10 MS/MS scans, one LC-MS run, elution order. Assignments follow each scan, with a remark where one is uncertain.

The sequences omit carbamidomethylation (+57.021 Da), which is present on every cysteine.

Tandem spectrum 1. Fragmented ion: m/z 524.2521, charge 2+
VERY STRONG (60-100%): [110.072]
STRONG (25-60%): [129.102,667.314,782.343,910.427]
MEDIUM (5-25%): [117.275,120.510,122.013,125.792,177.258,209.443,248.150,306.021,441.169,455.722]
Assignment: HKDSNYQR
How sure: 0.90
Other contenders: none found
Mass error: +0.3 ppm
Annotation:
imm H 110.072
b2-H2O 248.150
y7^2+ 455.722
y5 667.314
y6 782.343
y7 910.427

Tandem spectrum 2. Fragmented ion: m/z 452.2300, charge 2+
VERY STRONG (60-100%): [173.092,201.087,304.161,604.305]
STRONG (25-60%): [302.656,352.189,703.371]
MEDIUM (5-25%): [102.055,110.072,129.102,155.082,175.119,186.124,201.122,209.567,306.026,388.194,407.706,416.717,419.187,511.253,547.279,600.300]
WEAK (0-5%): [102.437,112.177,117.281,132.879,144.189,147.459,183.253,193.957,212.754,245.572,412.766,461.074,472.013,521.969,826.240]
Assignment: AEVGKDER
How sure: 0.99
Other contenders: none found
Mass error: -0.3 ppm
Annotation:
imm E 102.055
a2 173.092
y1 175.119
internal-GK 186.124
b2 201.087
y5^2+ 302.656
y2 304.161
y6^2+ 352.189
y7-H2O^2+ 407.706
y7^2+ 416.717
y3 419.187
y4 547.279
b6 600.300
y5 604.305
y6 703.371

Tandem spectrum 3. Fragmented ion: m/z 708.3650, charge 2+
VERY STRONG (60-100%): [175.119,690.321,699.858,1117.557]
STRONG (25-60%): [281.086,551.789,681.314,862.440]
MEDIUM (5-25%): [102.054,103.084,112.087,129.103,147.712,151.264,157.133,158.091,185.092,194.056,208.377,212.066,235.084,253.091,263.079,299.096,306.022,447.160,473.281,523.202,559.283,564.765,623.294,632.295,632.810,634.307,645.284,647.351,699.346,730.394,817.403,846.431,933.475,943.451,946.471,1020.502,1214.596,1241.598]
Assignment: LAERESQEQGLR
How sure: 0.99
Other contenders: none found
Mass error: -0.7 ppm
Annotation:
imm E 102.054
imm R-NH3 112.087
a2 157.133
y1-NH3 158.091
y1 175.119
y4 473.281
y9^2+ 551.789
b10^2+ 564.765
parent-NH3^2+ 699.858
y6 730.394
y7 817.403
b8 943.451
y8 946.471
y10-NH3 1214.596
b11 1241.598

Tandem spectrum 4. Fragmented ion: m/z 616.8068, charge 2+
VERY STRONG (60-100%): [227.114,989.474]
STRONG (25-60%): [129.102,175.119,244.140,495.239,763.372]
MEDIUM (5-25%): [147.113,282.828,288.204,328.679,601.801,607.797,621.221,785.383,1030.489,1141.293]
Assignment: SRPESVECIR
How sure: 0.99
Other contenders: none found
Mass error: +0.9 ppm
Annotation:
y1 175.119
b2-NH3 227.114
b2 244.140
y2 288.204
y8^2+ 495.239
parent-H2O^2+ 607.797
y6 763.372
b7 785.383
y8 989.474

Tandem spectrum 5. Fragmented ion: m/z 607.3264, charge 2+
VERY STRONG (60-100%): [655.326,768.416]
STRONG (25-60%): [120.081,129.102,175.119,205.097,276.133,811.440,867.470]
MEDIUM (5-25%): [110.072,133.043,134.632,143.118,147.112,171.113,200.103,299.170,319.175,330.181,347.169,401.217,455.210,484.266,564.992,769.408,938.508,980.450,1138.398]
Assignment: FGAAVLGNHTAR
How sure: 0.99
Other contenders: none found
Mass error: +1.6 ppm
Annotation:
imm H 110.072
imm F 120.081
internal-AV-CO 143.118
internal-AV 171.113
y1 175.119
internal-GAA 200.103
b2 205.097
b3 276.133
internal-GAAV 299.170
a4 319.175
y3-NH3 330.181
b4 347.169
y4 484.266
y6 655.326
y7 768.416
y8 867.470
y9 938.508

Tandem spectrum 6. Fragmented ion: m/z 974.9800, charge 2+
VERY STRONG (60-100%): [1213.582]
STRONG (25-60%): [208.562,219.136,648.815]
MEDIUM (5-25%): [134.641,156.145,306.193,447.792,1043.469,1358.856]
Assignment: STAAQGNRQEAVTVESTSL
How sure: 0.60
Other contenders: anything else [0.40]
Annotation:
y2 219.136
b13-H2O^2+ 648.815
b10 1043.469
b12 1213.582

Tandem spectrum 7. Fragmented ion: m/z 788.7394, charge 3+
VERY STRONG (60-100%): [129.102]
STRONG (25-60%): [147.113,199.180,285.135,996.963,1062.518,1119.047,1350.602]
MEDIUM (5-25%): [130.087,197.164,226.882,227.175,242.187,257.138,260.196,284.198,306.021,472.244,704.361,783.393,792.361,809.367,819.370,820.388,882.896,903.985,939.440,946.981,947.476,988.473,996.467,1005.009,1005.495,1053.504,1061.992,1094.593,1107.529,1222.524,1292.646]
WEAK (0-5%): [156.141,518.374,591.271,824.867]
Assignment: KLDDSYSEAVRQNEELNLLK
How sure: 0.90
Other contenders: none found
Mass error: -0.2 ppm
Annotation:
y1-H2O 129.102
y1-NH3 130.087
y1 147.113
b2 242.187
y2 260.196
b4 472.244
b7 809.367
b15^2+ 882.896
b16^2+ 939.440
y16^2+ 946.981
y16^2+ iso1 947.476
b17^2+ 996.467
y18-NH3^2+ 1053.504

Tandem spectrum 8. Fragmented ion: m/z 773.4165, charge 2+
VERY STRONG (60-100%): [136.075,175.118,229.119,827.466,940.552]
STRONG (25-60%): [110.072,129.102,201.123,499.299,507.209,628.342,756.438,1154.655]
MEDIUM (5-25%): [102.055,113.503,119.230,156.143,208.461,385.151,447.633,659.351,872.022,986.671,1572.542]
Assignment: DLYDVLAKEPVQR
How sure: 0.99
Other contenders: none found
Mass error: -0.9 ppm
Annotation:
imm E 102.055
imm Y 136.075
y1 175.118
a2 201.123
b2 229.119
y4 499.299
b4 507.209
y5 628.342
y6 756.438
y8 940.552
y10 1154.655

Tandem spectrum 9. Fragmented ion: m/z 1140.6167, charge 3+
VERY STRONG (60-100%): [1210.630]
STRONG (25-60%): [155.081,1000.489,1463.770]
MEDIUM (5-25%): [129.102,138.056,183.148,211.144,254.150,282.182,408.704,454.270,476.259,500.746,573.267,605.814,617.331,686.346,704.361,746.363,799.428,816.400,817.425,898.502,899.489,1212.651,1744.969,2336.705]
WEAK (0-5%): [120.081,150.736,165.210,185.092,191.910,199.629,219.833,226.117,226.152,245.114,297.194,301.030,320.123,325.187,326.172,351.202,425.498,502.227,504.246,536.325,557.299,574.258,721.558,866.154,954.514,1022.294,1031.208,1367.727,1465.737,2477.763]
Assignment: SIFGDALLIEPLDKYPLAPGVPLPSPQDLMGR
How sure: 0.90
Other contenders: none found
Mass error: +2.1 ppm
Annotation:
imm F 120.081
internal-PG 155.081
internal-PL-CO 183.148
internal-PS 185.092
internal-PL 211.144
internal-PQ 226.117
internal-PGV 254.150
internal-PLA 282.182
internal-FGD 320.123
internal-APGV 325.187
internal-PLD 326.172
internal-PGVP 351.202
y7^2+ 408.704
internal-PLDK 454.270
y4 476.259
y9^2+ 500.746
b5-H2O 502.227
internal-DKYP 504.246
y10^2+ 557.299
b6-H2O 573.267
y5-NH3 574.258
y11^2+ 605.814
internal-PLDKY 617.331
b7-H2O 686.346
b7 704.361
b8-H2O 799.428
y7 816.400
y18^2+ 954.514
y9 1000.489
y11 1210.630
y14 1463.770
y17 1744.969

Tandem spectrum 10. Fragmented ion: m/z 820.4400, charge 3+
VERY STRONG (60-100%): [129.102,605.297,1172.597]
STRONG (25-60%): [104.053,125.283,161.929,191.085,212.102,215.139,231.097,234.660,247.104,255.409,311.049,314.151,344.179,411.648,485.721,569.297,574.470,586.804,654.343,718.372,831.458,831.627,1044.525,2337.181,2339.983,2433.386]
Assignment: MSLENDKILQIITELIKTENN
How sure: 0.90
Other contenders: none found
Mass error: -0.3 ppm
Annotation:
imm M 104.053
a2 191.085
internal-IT 215.139
internal-TE 231.097
y2 247.104
b3-H2O 314.151
b10^2+ 586.804
y6 718.372
y7 831.458
b10 1172.597

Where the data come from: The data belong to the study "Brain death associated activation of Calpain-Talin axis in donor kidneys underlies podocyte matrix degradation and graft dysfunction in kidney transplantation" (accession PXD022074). Sample organism: Homo sapiens. Sample details: run type: fraction series; material: kidney cortex biopsy, pooled; fraction: gel slice 06. Proteins were subjected to digestion with trypsin. The measurements were made on Q Exactive HF.